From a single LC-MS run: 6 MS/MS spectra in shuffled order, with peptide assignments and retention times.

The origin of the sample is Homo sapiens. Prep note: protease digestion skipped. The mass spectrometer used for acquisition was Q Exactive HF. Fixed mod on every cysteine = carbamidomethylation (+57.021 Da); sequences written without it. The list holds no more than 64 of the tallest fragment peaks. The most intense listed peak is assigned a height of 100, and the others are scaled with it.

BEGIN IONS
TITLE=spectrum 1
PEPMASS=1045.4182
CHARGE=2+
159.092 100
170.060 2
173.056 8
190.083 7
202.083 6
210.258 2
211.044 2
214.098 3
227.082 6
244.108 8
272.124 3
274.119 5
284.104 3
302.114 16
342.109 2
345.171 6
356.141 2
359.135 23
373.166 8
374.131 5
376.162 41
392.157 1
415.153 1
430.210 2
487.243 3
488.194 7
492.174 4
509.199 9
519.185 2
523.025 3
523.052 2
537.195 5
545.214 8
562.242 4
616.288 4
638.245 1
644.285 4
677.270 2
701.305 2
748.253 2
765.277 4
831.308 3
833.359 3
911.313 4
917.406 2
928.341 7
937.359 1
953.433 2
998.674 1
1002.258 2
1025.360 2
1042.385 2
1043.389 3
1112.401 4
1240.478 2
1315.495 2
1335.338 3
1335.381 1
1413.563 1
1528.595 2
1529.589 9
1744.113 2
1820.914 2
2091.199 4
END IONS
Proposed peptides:
1) NSDGYGGNYNSQGVDWWGN | 0.99
Annotated peaks:
* 190.083 = y2
* 376.162 = y3
* 562.242 = y4
* 677.270 = y5
* 833.359 = y7
* 202.083 = b2
* 374.131 = b4
* 537.195 = b5
* 765.277 = b8
* 928.341 = b9
* 1042.385 = b10
* 1413.563 = b14
* 1528.595 = b15
* 173.056 = y2-NH3
* 359.135 = y3-NH3
* 545.214 = y4-NH3
* 519.185 = b5-H2O
* 748.253 = b8-NH3
* 911.313 = b9-NH3
* 1025.360 = b10-NH3
* 1112.401 = b11-NH3
* 509.199 = a5
* 244.108 = int WG
* 272.124 = int GVD
* 274.119 = int DW-CO
* 302.114 = int DW
* 345.171 = int WW-CO
* 373.166 = int WW
* 392.157 = int NYN
* 488.194 = int DWW
* 159.092 = Imm-W
* 1043.389 = b10 13C
Eluted at 70.5 min

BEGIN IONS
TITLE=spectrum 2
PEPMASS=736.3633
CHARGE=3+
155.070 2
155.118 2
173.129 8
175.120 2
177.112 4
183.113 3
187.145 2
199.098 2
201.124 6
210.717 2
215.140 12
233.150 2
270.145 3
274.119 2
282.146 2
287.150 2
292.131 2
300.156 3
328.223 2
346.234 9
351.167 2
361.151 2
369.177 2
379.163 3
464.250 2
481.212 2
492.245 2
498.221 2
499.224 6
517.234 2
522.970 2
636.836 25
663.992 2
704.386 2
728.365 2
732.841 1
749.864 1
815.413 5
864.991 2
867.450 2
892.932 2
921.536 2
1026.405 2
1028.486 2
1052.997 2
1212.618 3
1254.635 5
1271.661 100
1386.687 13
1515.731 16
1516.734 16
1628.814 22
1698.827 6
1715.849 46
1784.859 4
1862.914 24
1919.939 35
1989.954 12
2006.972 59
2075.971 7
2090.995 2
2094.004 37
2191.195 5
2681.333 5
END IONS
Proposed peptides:
1) LSSGFSLEDPQTHSNRIYR | 0.99
Annotated peaks:
* 175.120 = y1
* 1271.661 = y10
* 1386.687 = y11
* 1515.731 = y12
* 1628.814 = y13
* 1715.849 = y14
* 1862.914 = y15
* 1919.939 = y16
* 2006.972 = y17
* 2094.004 = y18
* 201.124 = b2
* 492.245 = b5
* 704.386 = y5-NH3
* 464.250 = y7-H2O 2+
* 1254.635 = y10-NH3
* 1698.827 = y14-NH3
* 1989.954 = y17-NH3
* 183.113 = b2-H2O
* 270.145 = b3-H2O
* 173.129 = a2
* 274.119 = int SGF-H2O
* 292.131 = int SGF
* 379.163 = int SSGF
* 1516.734 = y12 13C
Eluted at 53.3 min

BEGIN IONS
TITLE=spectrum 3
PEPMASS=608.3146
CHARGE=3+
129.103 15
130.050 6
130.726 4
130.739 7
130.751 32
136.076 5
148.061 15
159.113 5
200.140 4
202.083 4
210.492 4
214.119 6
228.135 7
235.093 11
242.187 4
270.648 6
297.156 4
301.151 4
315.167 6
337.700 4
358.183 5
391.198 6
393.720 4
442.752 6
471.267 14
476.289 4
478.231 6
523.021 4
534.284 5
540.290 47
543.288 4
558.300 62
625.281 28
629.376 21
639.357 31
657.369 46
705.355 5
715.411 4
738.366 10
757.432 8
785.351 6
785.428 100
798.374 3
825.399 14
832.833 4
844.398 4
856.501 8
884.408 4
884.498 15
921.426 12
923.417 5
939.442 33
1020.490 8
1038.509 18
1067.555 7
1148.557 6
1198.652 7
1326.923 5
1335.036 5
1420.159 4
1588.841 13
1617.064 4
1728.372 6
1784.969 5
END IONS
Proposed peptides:
1) RGGSISVQVNSIKFDSE | 0.99
Annotated peaks:
* 148.061 = y1
* 235.093 = y2
* 625.281 = y5
* 738.366 = y6
* 825.399 = y7
* 939.442 = y8
* 1038.509 = y9
* 358.183 = b4
* 471.267 = b5
* 558.300 = b6
* 657.369 = b7
* 785.428 = b8
* 884.498 = b9
* 442.752 = b9 2+
* 543.288 = b11 2+
* 1198.652 = b12
* 1588.841 = b15
* 130.050 = y1-H2O
* 921.426 = y8-H2O
* 1020.490 = y9-H2O
* 1148.557 = y10-H2O
* 540.290 = b6-H2O
* 270.648 = b6-H2O 2+
* 639.357 = b7-H2O
* 1067.555 = b11-H2O
* 534.284 = b11-H2O 2+
* 629.376 = a7
* 757.432 = a8
* 856.501 = a9
* 200.140 = int VQ-CO
* 202.083 = int NS
* 214.119 = int VN
* 228.135 = int VQ
* 242.187 = int IK
* 297.156 = int SVQ-H2O
* 301.151 = int VNS
* 315.167 = int SVQ
* 391.198 = int KFD
* 476.289 = int SIKF
* 478.231 = int KFDS
Eluted at 60.4 min

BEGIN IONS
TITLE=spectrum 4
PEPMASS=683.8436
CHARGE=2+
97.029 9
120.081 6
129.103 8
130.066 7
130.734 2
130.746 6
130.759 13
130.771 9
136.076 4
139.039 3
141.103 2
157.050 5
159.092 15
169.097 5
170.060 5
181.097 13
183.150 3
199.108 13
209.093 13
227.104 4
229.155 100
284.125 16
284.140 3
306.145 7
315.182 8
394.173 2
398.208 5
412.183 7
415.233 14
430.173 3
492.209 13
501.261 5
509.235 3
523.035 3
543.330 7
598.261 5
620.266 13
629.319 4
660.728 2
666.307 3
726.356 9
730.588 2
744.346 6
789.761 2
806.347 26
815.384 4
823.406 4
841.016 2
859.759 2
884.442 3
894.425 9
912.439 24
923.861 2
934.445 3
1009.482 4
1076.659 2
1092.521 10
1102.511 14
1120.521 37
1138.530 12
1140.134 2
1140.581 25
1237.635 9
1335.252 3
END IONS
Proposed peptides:
1) EPPADQWKWPI | 0.99
Annotated peaks:
* 229.155 = y2
* 415.233 = y3
* 543.330 = y4
* 1140.581 = y9
* 1237.635 = y10
* 227.104 = b2
* 1138.530 = b9
* 209.093 = b2-H2O
* 306.145 = b3-H2O
* 492.209 = b5-H2O
* 620.266 = b6-H2O
* 806.347 = b7-H2O
* 934.445 = b8-H2O
* 1120.521 = b9-H2O
* 199.108 = a2
* 141.103 = int PA-CO
* 169.097 = int PA
* 284.125 = int PAD
* 284.140 = int WP
* 315.182 = int WK
* 412.183 = int PADQ
* 430.173 = int DQW
* 501.261 = int WKW
* 509.235 = int PPADQ
* 598.261 = int PADQW
* 629.319 = int QWKW
* 726.356 = int PADQWK
* 159.092 = Imm-W
Eluted at 83.6 min

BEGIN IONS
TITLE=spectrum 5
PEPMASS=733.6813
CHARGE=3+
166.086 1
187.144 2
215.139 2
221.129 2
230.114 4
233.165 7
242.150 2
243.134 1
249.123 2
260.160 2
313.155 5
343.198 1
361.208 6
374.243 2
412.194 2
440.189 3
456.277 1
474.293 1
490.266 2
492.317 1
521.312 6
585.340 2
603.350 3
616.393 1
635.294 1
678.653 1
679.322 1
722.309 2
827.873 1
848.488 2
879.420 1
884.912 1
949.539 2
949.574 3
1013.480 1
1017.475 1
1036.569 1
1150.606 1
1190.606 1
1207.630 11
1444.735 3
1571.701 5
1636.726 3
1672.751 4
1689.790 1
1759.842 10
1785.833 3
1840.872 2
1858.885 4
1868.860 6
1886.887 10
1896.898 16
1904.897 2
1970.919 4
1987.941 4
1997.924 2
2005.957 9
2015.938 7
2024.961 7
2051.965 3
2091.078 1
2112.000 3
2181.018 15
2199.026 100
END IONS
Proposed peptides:
1) SSGAHGEEGSARMWKTLTFF | 0.99
Annotated peaks:
* 166.086 = y1
* 313.155 = y2
* 1444.735 = y12
* 1759.842 = y15
* 1896.898 = y16
* 2024.961 = y18
* 2112.000 = y19
* 440.189 = b5
* 722.309 = b14 2+
* 1571.701 = b15
* 1672.751 = b16
* 1785.833 = b17
* 1886.887 = b18
* 1017.475 = b19 2+
* 827.873 = b16-H2O 2+
* 884.912 = b17-NH3 2+
* 1868.860 = b18-H2O
* 2015.938 = b19-H2O
* 412.194 = a5
* 1858.885 = a18
* 2199.026 = precursor
Eluted at 82.9 min

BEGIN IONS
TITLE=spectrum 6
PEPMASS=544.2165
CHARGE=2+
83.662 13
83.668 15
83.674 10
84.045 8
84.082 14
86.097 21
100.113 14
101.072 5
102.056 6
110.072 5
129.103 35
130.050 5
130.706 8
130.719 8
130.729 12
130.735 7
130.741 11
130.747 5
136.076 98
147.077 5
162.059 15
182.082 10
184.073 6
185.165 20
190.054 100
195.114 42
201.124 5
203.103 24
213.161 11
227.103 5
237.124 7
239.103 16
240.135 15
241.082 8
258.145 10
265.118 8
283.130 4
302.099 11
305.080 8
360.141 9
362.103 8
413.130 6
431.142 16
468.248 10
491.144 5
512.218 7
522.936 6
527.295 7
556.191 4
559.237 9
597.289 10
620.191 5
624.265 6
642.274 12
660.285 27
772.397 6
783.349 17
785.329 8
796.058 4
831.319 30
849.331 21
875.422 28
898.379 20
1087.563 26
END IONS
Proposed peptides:
1) [+42.0106]-M[+15.9949]DGEEKTYG | 0.99
Annotated peaks:
* 239.103 = y2
* 468.248 = y4
* 597.289 = y5
* 783.349 = y7
* 898.379 = y8
* 190.054 = b1
* 305.080 = b2
* 362.103 = b3
* 491.144 = b4
* 620.191 = b5
* 849.331 = b7
* 241.082 = b2-CH4SO
* 556.191 = b5-CH4SO
* 785.329 = b7-CH4SO
* 831.319 = b7-H2O
* 162.059 = a1
* 512.218 = precursor-CH4SO 2+
* 302.099 = int DGE
* 431.142 = int DGEE
* 84.045 = Imm-E-H2O
* 84.082 = Imm-K-NH3
* 102.056 = Imm-E
* 136.076 = Imm-Y
Eluted at 25.7 min